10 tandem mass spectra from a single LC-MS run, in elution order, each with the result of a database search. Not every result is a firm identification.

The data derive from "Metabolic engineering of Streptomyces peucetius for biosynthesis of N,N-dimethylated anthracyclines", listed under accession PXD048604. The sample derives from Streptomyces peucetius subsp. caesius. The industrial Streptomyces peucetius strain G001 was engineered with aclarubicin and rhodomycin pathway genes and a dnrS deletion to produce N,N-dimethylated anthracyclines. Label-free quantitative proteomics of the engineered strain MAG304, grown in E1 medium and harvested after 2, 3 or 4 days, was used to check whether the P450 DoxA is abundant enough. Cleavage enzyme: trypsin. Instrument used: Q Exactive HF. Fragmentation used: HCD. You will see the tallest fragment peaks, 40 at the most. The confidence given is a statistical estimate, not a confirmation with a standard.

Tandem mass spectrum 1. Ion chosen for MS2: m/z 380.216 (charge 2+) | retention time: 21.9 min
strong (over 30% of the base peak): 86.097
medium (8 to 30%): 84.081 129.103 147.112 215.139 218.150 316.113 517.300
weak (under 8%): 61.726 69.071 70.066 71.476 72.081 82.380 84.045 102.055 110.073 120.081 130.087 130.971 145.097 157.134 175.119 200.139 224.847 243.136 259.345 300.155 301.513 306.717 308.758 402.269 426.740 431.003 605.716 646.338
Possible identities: {"IEDAIAK": "99%"}
Formula: C33H58N8O12
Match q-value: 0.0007
Explained peaks: 84.045 (E-H2O immonium), 84.081 (K-NH3 immonium), 86.097 (L/I immonium), 102.055 (E immonium), 129.103 (y1-H2O), 130.087 (y1-NH3), 147.112 (y1), 200.139 (y2-H2O), 215.139 (a2), 218.150 (y2), 243.136 (b2), 300.155 (int DAI), 316.113 (int EDA), 402.269 (y4), 517.300 (y5), 646.338 (y6)

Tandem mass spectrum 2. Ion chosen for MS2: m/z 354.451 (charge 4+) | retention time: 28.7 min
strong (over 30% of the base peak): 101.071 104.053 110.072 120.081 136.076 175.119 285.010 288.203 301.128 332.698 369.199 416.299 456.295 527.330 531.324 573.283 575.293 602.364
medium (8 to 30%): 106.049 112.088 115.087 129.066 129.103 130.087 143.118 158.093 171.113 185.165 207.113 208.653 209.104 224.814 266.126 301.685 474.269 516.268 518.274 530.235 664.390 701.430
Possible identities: unknown

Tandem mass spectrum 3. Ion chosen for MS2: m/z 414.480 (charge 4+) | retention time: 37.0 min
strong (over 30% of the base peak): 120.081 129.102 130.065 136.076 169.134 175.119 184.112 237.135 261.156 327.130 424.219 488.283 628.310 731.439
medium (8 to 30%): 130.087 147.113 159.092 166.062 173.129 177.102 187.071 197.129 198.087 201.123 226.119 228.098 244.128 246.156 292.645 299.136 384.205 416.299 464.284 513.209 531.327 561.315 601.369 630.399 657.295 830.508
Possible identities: {"VHFSADAPVTVDKLR": "99%"}
Formula: C74H119N21O22
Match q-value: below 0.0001
Explained peaks: 120.081 (F immonium), 175.119 (y1), 237.135 (b2), 384.205 (b3), 416.299 (y3), 464.284 (y8++), 531.327 (y4), 630.399 (y5), 657.295 (b6), 731.439 (y6), 830.508 (y7)

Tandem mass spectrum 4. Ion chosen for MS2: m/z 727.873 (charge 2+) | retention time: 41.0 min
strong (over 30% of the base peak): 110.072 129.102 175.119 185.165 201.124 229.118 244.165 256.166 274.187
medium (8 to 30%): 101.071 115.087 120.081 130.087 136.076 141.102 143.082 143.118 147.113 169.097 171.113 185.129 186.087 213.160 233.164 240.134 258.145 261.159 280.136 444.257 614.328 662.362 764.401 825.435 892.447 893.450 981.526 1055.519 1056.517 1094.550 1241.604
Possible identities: {"DLSGTGVTYTALEK": "90%"}
Formula: C63H103N15O24
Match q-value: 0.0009
Explained peaks: 129.102 (y1-H2O), 130.087 (y1-NH3), 136.076 (Y immonium), 147.113 (y1), 201.124 (a2), 229.118 (b2), 258.145 (y2-H2O), 825.435 (y7), 981.526 (y9)

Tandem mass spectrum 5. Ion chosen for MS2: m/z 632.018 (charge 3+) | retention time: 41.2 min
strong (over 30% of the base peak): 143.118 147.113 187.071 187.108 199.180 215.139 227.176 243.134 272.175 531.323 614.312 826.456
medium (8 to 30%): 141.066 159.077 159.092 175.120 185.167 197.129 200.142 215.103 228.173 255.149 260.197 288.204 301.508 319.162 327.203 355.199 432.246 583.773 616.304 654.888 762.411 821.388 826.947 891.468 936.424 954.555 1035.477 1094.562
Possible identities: {"LEEVDRPTPGEGQLLLK": "75%"}
Explained peaks: 147.113 (y1), 215.139 (a2), 243.134 (b2), 260.197 (y2), 654.888 (y12++), 826.456 (y15++), 954.555 (y9), 1094.562 (b10)

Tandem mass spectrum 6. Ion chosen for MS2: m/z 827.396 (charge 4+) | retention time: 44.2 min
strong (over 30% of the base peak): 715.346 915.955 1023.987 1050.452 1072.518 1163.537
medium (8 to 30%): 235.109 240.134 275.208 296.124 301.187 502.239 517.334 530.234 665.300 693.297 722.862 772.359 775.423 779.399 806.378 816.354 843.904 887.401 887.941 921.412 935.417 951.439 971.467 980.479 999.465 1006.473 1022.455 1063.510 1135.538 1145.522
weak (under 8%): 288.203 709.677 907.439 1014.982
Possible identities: {"YASAHYLDELPSEGSELGHGFRDEELEKK": "99%"}
Formula: C145H216N38O51
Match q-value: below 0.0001
Explained peaks: 235.109 (b2), 275.208 (y2), 502.239 (a5), 517.334 (y4), 530.234 (b5), 665.300 (b12-H2O++), 693.297 (b6), 715.346 (y19+++), 722.862 (y12++), 775.423 (y6), 779.399 (y13++), 806.378 (b7), 907.439 (y16-NH3++), 915.955 (y16++), 921.412 (b8), 951.439 (b18-H2O++), 971.467 (y17-H2O++), 980.479 (y17++), 1014.982 (y18-H2O++), 1022.455 (a9), 1023.987 (y18++), 1050.452 (b9), 1063.510 (y19-H2O++), 1072.518 (y19++), 1135.538 (a10), 1145.522 (b10-H2O), 1163.537 (b10)

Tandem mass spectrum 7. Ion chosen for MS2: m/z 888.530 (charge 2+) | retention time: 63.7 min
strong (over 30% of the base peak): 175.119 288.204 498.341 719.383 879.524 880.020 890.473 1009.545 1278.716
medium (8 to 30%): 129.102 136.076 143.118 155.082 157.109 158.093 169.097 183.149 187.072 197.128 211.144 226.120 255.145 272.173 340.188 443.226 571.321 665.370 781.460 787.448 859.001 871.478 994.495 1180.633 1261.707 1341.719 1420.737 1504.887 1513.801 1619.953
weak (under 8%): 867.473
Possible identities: {"RPLSIGLLGNAADLLPR": "90%"}
Formula: C79H138N24O22
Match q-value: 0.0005
Explained peaks: 157.109 (y1-H2O), 158.093 (y1-NH3), 175.119 (y1), 183.149 (int PL-CO), 187.072 (int AD), 211.144 (int PL), 255.145 (y2-NH3), 272.173 (y2), 498.341 (y4), 879.524 (precursor-H2O++), 880.020 (precursor-NH3++), 1278.716 (b13), 1504.887 (b15), 1619.953 (y16)

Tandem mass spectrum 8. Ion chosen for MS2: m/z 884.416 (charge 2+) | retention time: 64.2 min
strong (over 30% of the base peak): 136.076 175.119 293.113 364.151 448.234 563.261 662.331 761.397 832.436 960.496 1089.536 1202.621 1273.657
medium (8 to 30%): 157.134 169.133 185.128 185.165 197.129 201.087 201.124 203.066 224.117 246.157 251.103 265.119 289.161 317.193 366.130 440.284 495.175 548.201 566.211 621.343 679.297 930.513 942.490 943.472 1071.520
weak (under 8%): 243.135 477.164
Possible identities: {"SDYEALEQAVVDMAAR": "99%"}
Formula: C74H118N20O28S
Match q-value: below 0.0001
Explained peaks: 136.076 (Y immonium), 157.134 (int AL-CO), 175.119 (y1), 185.128 (int AL), 201.087 (int EA), 203.066 (b2), 243.135 (int LE), 246.157 (y2), 265.119 (int YE-CO), 293.113 (int YE), 317.193 (y3), 364.151 (int YEA), 366.130 (b3), 448.234 (y4), 477.164 (b4-H2O), 495.175 (b4), 548.201 (b5-H2O), 563.261 (y5), 566.211 (b5), 662.331 (y6), 679.297 (b6), 761.397 (y7), 832.436 (y8), 942.490 (y9-H2O), 943.472 (y9-NH3), 960.496 (y9), 1071.520 (y10-H2O), 1089.536 (y10), 1202.621 (y11), 1273.657 (y12)

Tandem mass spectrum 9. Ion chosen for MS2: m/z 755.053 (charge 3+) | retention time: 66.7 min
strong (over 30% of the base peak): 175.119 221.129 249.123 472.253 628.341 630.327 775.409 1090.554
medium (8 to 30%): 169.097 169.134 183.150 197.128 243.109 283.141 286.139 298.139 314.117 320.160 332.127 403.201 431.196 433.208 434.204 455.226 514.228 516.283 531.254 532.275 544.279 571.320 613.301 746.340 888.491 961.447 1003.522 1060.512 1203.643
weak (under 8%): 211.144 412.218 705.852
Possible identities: {"TFANPVPSM[Oxidation]VISDLFGVPAER": "99%"}
Formula: C102H159N25O31S
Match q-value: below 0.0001
Explained peaks: 169.097 (int PA), 169.134 (int PV-CO), 175.119 (y1), 197.128 (int PV), 221.129 (a2), 249.123 (b2), 283.141 (int ANP), 298.139 (int PAE), 314.117 (int PSM[Oxidation]-H2O), 320.160 (b3), 332.127 (int PSM[Oxidation]), 431.196 (int VPSM[Oxidation]), 433.208 (int DLFG), 434.204 (b4), 455.226 (y4-NH3), 472.253 (y4), 514.228 (b5-NH3), 531.254 (b5), 544.279 (int PSM[Oxidation]VI), 571.320 (y5), 613.301 (b6-NH3), 628.341 (y6), 630.327 (b6), 775.409 (y7), 888.491 (y8), 961.447 (b9), 1003.522 (y9), 1060.512 (b10), 1090.554 (y10), 1203.643 (y11)

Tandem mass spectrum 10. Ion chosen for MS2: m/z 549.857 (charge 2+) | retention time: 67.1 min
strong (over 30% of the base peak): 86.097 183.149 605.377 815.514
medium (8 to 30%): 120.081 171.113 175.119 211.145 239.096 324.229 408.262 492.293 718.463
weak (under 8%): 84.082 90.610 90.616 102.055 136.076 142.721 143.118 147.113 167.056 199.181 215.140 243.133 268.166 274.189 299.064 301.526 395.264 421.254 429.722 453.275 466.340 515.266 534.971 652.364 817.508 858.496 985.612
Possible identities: {"LGLPILAFVR": "99%"}
Formula: C54H91N13O11
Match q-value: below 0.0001
Explained peaks: 86.097 (L/I immonium), 120.081 (F immonium), 143.118 (a2), 171.113 (b2), 175.119 (y1), 183.149 (int LP-CO), 211.145 (int LP), 268.166 (int GLP), 274.189 (y2), 324.229 (int LPI), 395.264 (int PILA), 408.262 (y7++), 421.254 (y3), 492.293 (y4), 605.377 (y5), 718.463 (y6), 815.514 (y7), 985.612 (y9)